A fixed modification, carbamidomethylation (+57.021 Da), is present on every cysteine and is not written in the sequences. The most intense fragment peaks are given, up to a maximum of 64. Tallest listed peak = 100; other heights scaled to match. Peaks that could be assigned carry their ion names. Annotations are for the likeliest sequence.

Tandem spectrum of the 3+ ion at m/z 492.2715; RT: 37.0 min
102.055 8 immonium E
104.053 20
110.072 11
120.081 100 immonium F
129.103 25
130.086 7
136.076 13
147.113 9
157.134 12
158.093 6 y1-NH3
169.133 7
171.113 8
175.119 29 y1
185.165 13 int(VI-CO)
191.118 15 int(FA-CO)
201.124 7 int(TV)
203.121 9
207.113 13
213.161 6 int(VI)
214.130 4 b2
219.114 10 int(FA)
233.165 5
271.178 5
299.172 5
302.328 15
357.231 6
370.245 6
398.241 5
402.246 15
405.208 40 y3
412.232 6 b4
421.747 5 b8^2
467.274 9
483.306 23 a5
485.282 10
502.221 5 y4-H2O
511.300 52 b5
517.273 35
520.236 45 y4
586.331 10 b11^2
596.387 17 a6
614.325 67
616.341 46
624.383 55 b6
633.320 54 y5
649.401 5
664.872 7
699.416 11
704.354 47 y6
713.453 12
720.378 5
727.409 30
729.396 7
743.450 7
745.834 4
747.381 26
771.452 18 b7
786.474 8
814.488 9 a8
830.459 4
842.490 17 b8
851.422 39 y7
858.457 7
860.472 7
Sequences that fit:
1) GRPTVIFALDTER (prob. 0.99)
Calculated mass: 1473.7940 Da | Bonds covered: 10 of 12 | Measured neutral mass: 1473.793 Da | Residues the ladder does not order: G1-R2, P3-T4

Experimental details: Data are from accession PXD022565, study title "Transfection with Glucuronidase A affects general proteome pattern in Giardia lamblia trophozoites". Species sampled: Giardia duodenalis assemblage B. Sample details: strain: WBC6; material: trophozoites; genotype: wild type (untransfected); medium: modified TYI-S-33. Digest: trypsin. Setup: Q Exactive HF, HCD.